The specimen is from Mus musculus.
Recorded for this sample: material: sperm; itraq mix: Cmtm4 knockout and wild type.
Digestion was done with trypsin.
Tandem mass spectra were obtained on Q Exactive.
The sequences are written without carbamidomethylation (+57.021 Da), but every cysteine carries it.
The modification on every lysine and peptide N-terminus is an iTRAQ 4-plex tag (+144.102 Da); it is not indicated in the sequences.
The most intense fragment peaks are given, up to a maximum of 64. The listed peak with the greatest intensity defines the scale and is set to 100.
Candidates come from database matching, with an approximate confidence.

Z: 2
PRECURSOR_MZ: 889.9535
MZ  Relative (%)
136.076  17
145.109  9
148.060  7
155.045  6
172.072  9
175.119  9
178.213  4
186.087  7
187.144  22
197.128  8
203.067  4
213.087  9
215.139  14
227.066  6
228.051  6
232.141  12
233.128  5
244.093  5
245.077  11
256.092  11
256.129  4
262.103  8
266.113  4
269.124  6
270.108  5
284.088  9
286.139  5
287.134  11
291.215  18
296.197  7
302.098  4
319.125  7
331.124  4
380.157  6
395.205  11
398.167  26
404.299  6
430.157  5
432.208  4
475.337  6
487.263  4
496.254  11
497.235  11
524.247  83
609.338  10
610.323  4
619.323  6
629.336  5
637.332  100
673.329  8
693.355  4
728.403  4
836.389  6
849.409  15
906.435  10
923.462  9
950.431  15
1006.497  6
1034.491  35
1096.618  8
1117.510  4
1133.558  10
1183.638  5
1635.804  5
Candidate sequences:
  SYELPDGQVITIGNE | 99%
Mods: only the fixed ones
Elemental formula: C75[13C]3H123N18[15N]O28
Theoretical neutral mass: 1777.8856 Da
Precursor mass error: +3.9 ppm
Explained intensity: 69%
Cleavages seen: 12 of 14
Residues whose order the peaks leave open: P5-D6, I10-T11
Fragment assignments: immonium Y (136.08), tag ion (145.11), y1 (148.06), internal GN (172.07), internal GQ (186.09), internal IT-CO (187.14), internal IT-H2O (197.13), internal PD (213.09), internal IT (215.14), b1 (232.14), y2-H2O (244.09), y2-NH3 (245.08), y2 (262.10), internal PDG (270.11), y3-NH3 (302.10), y3 (319.13), b2 (395.21), internal PDGQ (398.17), y4 (432.21), a3 (496.25), internal PDGQV (497.24), b3 (524.25), a4 (609.34), internal PDGQVI (610.32), b4-H2O (619.32), b4 (637.33), b6 (849.41), b7 (906.44), a8 (1006.50), b8 (1034.49), b9 (1133.56)